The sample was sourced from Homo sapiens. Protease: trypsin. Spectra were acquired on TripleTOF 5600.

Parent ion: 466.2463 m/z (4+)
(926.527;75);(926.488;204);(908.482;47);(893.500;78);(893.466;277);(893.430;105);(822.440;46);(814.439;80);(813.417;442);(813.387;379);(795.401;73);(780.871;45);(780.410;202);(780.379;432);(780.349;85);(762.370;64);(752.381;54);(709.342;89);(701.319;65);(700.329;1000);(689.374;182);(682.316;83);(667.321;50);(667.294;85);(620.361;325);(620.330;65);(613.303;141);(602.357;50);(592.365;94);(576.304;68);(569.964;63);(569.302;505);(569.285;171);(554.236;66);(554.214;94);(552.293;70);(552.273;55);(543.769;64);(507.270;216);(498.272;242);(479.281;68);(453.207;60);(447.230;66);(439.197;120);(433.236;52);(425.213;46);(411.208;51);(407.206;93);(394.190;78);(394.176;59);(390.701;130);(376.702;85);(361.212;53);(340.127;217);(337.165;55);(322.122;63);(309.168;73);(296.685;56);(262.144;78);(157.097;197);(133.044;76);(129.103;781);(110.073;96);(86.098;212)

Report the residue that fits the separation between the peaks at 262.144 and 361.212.
It works out to 99.068, which fits valine (V) (residue mass 99.068).

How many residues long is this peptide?
Peptide length = 18 residues.

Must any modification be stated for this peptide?
Modified: yes (carbamidomethylation on C10).

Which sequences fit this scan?
GVAGAHGLLC[Carbamidomethyl]LLSDHVDK (confidence 99%)

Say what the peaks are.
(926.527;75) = none;(926.488;204) = y8;(908.482;47) = y8-H2O;(893.500;78) = none;(893.466;277) = none;(893.430;105) = none;(822.440;46) = none;(814.439;80) = none;(813.417;442) = y7;(813.387;379) = none;(795.401;73) = y7-H2O;(780.871;45) = none;(780.410;202) = y14-H2O^2;(780.379;432) = none;(780.349;85) = none;(762.370;64) = none;(752.381;54) = none;(709.342;89) = none;(701.319;65) = none;(700.329;1000) = y6;(689.374;182) = none;(682.316;83) = y6-H2O;(667.321;50) = none;(667.294;85) = none;(620.361;325) = none;(620.330;65) = none;(613.303;141) = y5;(602.357;50) = none;(592.365;94) = none;(576.304;68) = none;(569.964;63) = none;(569.302;505) = y16^3;(569.285;171) = none;(554.236;66) = none;(554.214;94) = none;(552.293;70) = none;(552.273;55) = none;(543.769;64) = y9^2;(507.270;216) = none;(498.272;242) = y4;(479.281;68) = none;(453.207;60) = none;(447.230;66) = none;(439.197;120) = SDHV internal;(433.236;52) = none;(425.213;46) = none;(411.208;51) = none;(407.206;93) = y7^2;(394.190;78) = none;(394.176;59) = none;(390.701;130) = none;(376.702;85) = none;(361.212;53) = y3;(340.127;217) = SDH internal;(337.165;55) = AGAH internal;(322.122;63) = none;(309.168;73) = none;(296.685;56) = none;(262.144;78) = y2;(157.097;197) = b2;(133.044;76) = immonium C(cam);(129.103;781) = a2;(110.073;96) = immonium H;(86.098;212) = immonium L/I

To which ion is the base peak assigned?
That peak, m/z 700.329, is y6: the last 6 residues (SDHVDK), charge 1+.

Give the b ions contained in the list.
b2.